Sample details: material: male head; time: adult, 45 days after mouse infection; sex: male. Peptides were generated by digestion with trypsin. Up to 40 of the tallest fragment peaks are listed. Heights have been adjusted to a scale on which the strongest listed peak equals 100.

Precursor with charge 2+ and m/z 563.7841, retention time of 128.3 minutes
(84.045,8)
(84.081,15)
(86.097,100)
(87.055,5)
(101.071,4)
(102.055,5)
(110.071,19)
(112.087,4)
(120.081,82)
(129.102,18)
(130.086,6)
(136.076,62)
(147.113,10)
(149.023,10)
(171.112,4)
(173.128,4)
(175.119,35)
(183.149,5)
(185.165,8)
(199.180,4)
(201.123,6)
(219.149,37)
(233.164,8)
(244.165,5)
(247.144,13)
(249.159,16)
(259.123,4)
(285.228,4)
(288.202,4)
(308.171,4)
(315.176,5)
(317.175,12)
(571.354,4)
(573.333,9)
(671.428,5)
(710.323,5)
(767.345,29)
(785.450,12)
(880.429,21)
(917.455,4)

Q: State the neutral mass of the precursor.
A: It comes to 1125.554 Da, via (m/z − 1.00728) × 2.

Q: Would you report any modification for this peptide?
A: Nope.

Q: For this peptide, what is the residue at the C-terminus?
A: Residue: arginine (R).

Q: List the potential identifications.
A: VFIGSFWDR, very strong, 98%

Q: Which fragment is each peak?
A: y1 +R = 175.119, y5 = 710.323, y6 +G = 767.345, y7 +I = 880.429, b2 +VF = 247.144, a2 = 219.149, IG internal = 171.112, imm(L/I) = 86.097, imm(R-NH3) = 112.087, imm(F) = 120.081

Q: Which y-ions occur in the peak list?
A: y1, y5, y6 and y7.

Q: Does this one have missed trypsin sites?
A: None present.

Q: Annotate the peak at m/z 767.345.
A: The peak at m/z 767.345 is the ion y6, which here means the last 6 residues (GSFWDR), charge 1+.